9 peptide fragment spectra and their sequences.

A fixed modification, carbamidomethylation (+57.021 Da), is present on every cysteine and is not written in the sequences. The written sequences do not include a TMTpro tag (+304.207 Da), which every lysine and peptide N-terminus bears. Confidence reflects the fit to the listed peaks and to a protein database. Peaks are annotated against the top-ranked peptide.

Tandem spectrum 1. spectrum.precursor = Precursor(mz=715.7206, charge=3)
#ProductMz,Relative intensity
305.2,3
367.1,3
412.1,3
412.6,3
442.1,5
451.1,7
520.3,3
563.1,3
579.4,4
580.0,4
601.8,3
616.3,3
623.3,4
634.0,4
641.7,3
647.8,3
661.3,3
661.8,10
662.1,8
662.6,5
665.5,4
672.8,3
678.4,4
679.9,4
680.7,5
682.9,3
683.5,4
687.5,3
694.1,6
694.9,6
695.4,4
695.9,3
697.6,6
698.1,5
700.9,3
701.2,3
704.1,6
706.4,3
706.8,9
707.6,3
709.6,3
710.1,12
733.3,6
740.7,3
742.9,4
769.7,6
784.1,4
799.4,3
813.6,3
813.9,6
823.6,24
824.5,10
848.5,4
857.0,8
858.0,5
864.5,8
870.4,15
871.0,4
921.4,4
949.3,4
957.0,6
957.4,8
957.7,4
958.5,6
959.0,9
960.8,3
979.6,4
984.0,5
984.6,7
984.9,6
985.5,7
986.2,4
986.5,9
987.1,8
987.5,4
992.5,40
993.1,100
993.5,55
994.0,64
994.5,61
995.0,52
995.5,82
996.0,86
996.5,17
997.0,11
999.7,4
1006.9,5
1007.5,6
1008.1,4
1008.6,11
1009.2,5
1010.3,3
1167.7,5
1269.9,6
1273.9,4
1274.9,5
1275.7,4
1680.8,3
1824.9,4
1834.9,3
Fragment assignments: 579.4 [y2], 823.6 [y4], 979.6 [y5], 1167.7 [y7], 706.8 [y9(2+)], 813.6 [y12(2+)], 870.4 [y13(2+)], 520.3 [b2], 864.5 [b6], 661.8 [b10(2+)], 784.1 [b12(2+)], 710.1 [prec-H2O(3+)], 824.5 [y4 13C]
Sequence: TNAAAMNMGRPFQK (prob. 90%)
Mods: only the fixed ones; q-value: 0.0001; Protein match: La-related protein 4 (LARP4, Q71RC2); Measured neutral mass: 2144.140 Da

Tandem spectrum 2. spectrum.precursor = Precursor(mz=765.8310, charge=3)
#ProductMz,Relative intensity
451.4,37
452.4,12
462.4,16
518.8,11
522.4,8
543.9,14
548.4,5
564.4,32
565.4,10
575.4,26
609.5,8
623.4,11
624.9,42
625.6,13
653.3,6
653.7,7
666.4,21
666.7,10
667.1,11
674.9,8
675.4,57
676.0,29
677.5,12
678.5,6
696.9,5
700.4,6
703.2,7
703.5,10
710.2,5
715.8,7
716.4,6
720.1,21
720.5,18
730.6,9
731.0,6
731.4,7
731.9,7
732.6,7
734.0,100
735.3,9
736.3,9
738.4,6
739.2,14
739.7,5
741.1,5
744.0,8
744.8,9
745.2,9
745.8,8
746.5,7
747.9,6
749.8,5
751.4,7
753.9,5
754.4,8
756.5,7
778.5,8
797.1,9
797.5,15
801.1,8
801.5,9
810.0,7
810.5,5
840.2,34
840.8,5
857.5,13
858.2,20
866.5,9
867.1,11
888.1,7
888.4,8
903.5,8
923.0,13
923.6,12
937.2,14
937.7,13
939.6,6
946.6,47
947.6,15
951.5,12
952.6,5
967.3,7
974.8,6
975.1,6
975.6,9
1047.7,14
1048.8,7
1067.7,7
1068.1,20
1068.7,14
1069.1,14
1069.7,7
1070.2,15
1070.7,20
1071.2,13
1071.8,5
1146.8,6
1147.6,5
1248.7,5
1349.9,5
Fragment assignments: 451.4 [y1], 564.4 [y2], 677.5 [y3], 778.5 [y4], 946.6 [y6], 1047.7 [y7], 1146.8 [y8], 744.8 [y11(2+)], 923.6 [b3], 462.4 [b3(2+)], 518.8 [b4(2+)], 575.4 [b5(2+)], 1248.7 [b6], 624.9 [b6(2+)], 1349.9 [b7], 675.4 [b7(2+)], 810.0 [b10(2+)], 866.5 [b11(2+)], 923.0 [b12(2+)], 452.4 [y1 13C], 565.4 [y2 13C], 678.5 [y3 13C], 947.6 [y6 13C], 1048.8 [y7 13C], 1147.6 [y8 13C]
Sequence: AKDLIVTPATILK (prob. 99%)
Mods: only the fixed ones; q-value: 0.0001; Protein match: Branched-chain-amino-acid aminotransferase, cytosolic (BCAT1, P54687); Measured neutral mass: 2294.471 Da

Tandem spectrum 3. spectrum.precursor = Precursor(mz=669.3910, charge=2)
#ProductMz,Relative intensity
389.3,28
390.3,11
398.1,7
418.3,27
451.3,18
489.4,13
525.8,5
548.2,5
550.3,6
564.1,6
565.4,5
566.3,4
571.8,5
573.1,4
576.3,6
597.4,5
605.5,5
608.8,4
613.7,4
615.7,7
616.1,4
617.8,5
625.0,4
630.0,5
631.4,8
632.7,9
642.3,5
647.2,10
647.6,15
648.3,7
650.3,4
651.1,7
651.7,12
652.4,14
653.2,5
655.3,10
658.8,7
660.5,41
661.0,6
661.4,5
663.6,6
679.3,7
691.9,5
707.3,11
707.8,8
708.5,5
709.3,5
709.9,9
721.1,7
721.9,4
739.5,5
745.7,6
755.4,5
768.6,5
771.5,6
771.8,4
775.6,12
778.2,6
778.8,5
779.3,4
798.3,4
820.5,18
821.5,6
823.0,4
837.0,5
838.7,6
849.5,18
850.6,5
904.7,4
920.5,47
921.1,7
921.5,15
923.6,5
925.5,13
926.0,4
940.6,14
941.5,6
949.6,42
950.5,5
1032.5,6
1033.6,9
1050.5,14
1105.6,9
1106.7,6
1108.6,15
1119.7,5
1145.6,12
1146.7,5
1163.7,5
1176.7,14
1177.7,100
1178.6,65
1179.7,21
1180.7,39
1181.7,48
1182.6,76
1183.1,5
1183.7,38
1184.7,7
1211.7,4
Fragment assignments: 389.3 [y3], 631.4 [y5], 849.5 [y7], 920.5 [y8], 418.3 [b1], 489.4 [b2], 576.3 [b3], 707.3 [b4], 820.5 [b5], 949.6 [b6], 1050.5 [b7], 1163.7 [b8], 1032.5 [b7-H2O], 1145.6 [b8-H2O], 660.5 [prec-H2O(2+)], 821.5 [b5 13C], 850.6 [y7 13C], 950.5 [b6 13C], 1146.7 [b8-H2O 13C]
Sequence: LASMLETLR (prob. 99%)
Mods: only the fixed ones; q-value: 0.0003; Protein match: Caveolae-associated protein 3 (CAVIN3, Q969G5); Measured neutral mass: 1336.767 Da

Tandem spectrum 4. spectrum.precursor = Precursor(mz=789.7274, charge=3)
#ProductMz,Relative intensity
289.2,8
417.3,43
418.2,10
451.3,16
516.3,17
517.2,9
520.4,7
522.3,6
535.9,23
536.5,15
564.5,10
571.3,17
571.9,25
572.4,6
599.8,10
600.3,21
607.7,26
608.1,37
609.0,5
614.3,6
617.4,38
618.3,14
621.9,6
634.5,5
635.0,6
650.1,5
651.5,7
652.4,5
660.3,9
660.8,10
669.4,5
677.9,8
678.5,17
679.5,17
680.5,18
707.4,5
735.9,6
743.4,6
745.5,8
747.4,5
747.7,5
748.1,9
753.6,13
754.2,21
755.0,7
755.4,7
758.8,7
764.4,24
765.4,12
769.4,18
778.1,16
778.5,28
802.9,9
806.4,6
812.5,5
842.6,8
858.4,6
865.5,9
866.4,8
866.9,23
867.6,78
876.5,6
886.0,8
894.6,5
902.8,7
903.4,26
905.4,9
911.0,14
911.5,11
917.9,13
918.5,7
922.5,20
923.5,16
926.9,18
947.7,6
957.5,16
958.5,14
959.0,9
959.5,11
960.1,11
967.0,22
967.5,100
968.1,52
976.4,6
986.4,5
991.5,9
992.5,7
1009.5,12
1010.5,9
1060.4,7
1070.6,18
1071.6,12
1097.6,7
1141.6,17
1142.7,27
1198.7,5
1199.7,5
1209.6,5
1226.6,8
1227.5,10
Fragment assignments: 289.2 [y2], 417.3 [y3], 516.3 [y4], 617.4 [y5], 764.4 [y6], 865.5 [y7], 922.5 [y8], 1009.5 [y9], 1226.6 [y11], 842.6 [b4], 957.5 [b5], 1070.6 [b6], 1141.6 [b7], 1198.7 [b8], 802.9 [b12(2+)], 926.9 [b14(2+)], 600.3 [y5-NH3], 747.4 [y6-NH3], 866.9 [b13-H2O(2+)], 651.5 [a3], 418.2 [y3 13C], 618.3 [y5 13C], 765.4 [y6 13C], 1010.5 [y9 13C], 1071.6 [b6 13C]
Sequence: NFLYDIAGCSGTFTVQNR (prob. 99%)
Mods: only the fixed ones; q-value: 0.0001; Protein match: GMP synthase [glutamine-hydrolyzing] (GMPS, P49915); Measured neutral mass: 2366.160 Da

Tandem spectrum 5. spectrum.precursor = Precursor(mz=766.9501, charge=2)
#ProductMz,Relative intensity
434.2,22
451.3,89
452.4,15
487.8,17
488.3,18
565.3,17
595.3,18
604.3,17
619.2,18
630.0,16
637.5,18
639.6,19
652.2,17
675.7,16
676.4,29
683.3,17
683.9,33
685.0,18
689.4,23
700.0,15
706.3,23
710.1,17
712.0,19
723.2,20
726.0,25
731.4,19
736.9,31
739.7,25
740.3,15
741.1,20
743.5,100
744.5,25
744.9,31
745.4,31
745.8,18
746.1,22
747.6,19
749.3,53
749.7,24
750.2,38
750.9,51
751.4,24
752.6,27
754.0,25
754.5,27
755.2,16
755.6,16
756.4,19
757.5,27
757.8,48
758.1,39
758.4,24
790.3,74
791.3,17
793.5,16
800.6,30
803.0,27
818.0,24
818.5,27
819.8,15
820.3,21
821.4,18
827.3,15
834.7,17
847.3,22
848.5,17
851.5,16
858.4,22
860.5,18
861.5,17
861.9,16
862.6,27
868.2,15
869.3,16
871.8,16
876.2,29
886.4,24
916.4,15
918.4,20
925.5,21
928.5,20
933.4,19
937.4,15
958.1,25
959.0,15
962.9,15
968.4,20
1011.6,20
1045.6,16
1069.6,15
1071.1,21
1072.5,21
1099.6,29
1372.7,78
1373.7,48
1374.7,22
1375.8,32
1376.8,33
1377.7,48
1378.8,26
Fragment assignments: 488.3 [y4], 743.5 [y7], 858.4 [y8], 1099.6 [y10], 434.2 [b1], 790.3 [b4], 1045.6 [b7], 757.8 [prec-H2O(2+)], 744.5 [y7 13C], 791.3 [b4 13C]
Sequence: ELQDALALISR (prob. 90%)
Mods: only the fixed ones; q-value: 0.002; Protein match: Microtubule-actin cross-linking factor 1, isoforms 1/2/3/4/5 (MACF1, Q9UPN3); Measured neutral mass: 1531.886 Da

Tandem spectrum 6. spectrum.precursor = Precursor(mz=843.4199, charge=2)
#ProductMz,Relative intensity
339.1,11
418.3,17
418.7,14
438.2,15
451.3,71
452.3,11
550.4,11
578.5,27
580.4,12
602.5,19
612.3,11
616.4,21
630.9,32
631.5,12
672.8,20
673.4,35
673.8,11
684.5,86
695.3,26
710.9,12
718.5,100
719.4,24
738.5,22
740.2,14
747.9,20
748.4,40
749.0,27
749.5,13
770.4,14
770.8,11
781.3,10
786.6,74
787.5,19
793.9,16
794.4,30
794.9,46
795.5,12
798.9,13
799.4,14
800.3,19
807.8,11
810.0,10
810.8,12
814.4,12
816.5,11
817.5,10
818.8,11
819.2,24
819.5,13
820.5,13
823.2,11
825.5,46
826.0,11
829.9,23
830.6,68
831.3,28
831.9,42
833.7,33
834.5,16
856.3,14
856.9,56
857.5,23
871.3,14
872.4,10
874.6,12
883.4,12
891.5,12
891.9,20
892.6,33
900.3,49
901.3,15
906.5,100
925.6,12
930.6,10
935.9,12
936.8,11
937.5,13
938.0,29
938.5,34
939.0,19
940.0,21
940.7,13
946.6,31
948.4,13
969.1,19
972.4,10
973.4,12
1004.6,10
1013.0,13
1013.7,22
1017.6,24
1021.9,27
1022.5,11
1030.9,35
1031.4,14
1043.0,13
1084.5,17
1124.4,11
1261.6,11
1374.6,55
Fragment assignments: 612.3 [y5], 740.2 [y7], 900.3 [y8], 1084.5 [y10], 602.5 [b3], 673.4 [b4], 786.6 [b5], 946.6 [b6], 1017.6 [b7], 787.5 [b5 13C], 901.3 [y8 13C]
Sequence: ALLAICAGDAEDY (prob. 90%)
Mods: only the fixed ones; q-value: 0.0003; Protein match: Annexin A10 (ANXA10, Q9UJ72); Measured neutral mass: 1684.825 Da

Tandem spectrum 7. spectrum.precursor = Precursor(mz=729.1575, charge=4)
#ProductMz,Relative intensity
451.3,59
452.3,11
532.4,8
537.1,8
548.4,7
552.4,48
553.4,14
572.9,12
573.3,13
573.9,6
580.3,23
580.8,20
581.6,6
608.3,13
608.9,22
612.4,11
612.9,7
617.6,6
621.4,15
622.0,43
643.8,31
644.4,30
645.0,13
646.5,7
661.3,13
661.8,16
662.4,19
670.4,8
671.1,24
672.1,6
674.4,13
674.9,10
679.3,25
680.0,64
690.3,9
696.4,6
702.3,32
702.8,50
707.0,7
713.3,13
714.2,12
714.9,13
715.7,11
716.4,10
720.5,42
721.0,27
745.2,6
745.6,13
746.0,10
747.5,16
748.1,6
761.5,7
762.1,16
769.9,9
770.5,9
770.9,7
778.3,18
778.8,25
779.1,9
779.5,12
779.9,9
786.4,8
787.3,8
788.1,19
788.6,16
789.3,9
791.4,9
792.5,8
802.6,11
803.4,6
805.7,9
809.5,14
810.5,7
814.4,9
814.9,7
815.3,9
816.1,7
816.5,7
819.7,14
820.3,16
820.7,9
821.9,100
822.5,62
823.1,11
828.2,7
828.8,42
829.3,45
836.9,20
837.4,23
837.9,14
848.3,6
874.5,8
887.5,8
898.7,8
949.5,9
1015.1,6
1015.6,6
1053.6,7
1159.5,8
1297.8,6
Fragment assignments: 451.3 [y1], 552.4 [y2], 809.5 [y4], 814.4 [y9(2+)], 532.4 [b2], 661.3 [b3], 887.5 [b5], 643.8 [b9(2+)], 679.3 [b10(2+)], 787.3 [b12(2+)], 836.9 [b13(2+)], 791.4 [y4-H2O], 452.3 [y1 13C], 553.4 [y2 13C], 810.5 [y4 13C]
Sequence: NLEPEWAAAASEVKEQTK (prob. 99%)
Mods: only the fixed ones; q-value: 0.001; Protein match: Protein disulfide-isomerase A6 (PDIA6, Q15084); Measured neutral mass: 2912.601 Da

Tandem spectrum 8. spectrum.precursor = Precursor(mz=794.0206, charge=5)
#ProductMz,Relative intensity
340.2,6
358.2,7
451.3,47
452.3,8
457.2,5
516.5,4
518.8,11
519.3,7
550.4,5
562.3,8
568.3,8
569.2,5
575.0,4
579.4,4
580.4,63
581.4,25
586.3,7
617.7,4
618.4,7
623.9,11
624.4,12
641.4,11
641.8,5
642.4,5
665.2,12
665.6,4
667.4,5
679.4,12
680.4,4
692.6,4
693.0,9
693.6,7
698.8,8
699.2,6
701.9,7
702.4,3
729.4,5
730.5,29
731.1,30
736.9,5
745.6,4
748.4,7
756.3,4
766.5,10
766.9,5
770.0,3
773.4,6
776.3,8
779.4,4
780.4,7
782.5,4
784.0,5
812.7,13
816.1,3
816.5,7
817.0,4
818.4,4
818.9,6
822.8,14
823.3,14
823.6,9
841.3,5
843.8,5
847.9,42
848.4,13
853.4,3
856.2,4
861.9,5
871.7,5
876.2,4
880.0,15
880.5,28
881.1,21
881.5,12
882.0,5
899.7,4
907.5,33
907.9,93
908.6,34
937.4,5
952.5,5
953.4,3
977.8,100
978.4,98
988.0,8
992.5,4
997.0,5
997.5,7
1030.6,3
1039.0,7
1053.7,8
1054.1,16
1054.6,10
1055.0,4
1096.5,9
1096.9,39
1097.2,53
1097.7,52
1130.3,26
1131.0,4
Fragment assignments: 451.3 [y1], 580.4 [y2], 679.4 [y3], 518.8 [y6(2+)], 623.9 [y8(2+)], 766.5 [y10(2+)], 880.5 [y12(2+)], 748.4 [b4], 907.5 [b19(3+)], 977.8 [b21(3+)], 1053.7 [b23(3+)], 1096.9 [b24(3+)], 988.0 [y14(2+) or b13-H2O(2+)], 452.3 [y1 13C], 581.4 [y2 13C], 680.4 [y3 13C]
Sequence: EAENPEGEEKEAATLEVERPLPMEVEK (prob. 99%)
Mods: only the fixed ones; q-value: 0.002; Protein match: Hepatoma-derived growth factor (HDGF, P51858); Measured neutral mass: 3965.067 Da

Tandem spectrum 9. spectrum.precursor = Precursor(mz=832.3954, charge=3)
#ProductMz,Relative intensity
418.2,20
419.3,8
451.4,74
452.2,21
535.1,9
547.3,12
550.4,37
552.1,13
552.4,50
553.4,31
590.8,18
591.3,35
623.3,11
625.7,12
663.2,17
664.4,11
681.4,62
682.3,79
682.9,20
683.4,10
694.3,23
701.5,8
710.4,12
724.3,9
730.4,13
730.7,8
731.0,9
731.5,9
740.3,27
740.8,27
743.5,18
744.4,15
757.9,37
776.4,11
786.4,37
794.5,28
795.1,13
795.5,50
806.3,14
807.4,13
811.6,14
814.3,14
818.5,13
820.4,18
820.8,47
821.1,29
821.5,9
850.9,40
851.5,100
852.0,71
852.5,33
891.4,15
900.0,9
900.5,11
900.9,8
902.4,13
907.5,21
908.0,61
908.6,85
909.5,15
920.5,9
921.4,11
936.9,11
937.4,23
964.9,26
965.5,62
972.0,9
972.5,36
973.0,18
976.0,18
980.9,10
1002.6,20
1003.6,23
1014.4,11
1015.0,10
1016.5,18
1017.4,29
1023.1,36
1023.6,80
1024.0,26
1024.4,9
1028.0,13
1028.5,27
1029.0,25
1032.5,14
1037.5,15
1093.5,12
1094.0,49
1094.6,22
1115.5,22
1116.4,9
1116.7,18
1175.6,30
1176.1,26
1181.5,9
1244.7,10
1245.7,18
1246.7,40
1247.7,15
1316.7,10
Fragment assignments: 623.3 [y5], 786.4 [y6], 1016.5 [y8], 1115.5 [y9], 806.3 [b5], 1017.4 [b7], 936.9 [b14(2+)], 1093.5 [b17(2+)], 451.4 [a2], 1116.4 [y9 13C]
Sequence: SSPDDPNYSLVDDYSLLYQ (prob. 90%)
Mods: only the fixed ones; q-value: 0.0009; Protein match: Proline-serine-threonine phosphatase-interacting protein 2 (PSTPIP2, Q9H939); Measured neutral mass: 2494.164 Da

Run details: Sample species: Homo sapiens. Conditions of this sample: material: cultured cells; mixed conditions: mesothelioma patient-derived cell lines 7T, 8T, 13T and healthy primary control cells. Cleaved with trypsin. Mass spectrometer Orbitrap Fusion Lumos, fragmentation CID. Fragment m/z values are accurate only to about 0.5.